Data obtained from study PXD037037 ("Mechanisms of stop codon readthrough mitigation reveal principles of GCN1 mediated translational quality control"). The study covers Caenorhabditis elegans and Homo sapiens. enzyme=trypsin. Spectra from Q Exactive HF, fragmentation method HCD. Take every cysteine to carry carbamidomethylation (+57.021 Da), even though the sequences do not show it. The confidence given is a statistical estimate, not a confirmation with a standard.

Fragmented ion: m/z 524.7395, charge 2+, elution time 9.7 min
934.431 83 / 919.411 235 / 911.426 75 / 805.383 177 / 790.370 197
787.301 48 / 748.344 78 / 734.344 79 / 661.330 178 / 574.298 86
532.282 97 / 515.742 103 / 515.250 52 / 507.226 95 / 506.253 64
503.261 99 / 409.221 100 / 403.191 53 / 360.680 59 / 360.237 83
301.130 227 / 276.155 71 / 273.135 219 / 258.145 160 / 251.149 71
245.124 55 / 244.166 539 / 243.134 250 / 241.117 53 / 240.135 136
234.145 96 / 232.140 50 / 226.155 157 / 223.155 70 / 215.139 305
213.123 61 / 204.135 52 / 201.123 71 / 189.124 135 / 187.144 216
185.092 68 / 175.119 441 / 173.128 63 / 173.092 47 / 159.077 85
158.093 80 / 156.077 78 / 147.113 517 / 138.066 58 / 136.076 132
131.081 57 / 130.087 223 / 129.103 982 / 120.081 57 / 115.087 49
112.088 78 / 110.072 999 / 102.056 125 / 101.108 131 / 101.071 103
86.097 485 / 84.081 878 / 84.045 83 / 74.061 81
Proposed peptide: HYNDSSTPK (high)
Chemical formula: C44H65N13O17; Theoretical neutral mass: 1047.4621 Da; Explained intensity: 48%; Cleavages seen: 3 of 8; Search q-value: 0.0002; From protein: CYRIA/CYRIB Rac1 binding domain-containing protein (CELE_R07G3.8, Q09387); Measured neutral mass: 1047.464 Da; Order not fixed by the main ion series: H1-Y2, N3-T7
Ions assigned: 147.113 is y1; 244.166 is y2; 748.344 is y7; 301.130 is b2; 129.103 is y1-H2O; 130.087 is y1-NH3; 226.155 is y2-H2O; 787.301 is b7-H2O; 273.135 is a2; 74.061 is immonium T; 84.081 is immonium K-NH3; 101.108 is immonium K; 110.072 is immonium H; 136.076 is immonium Y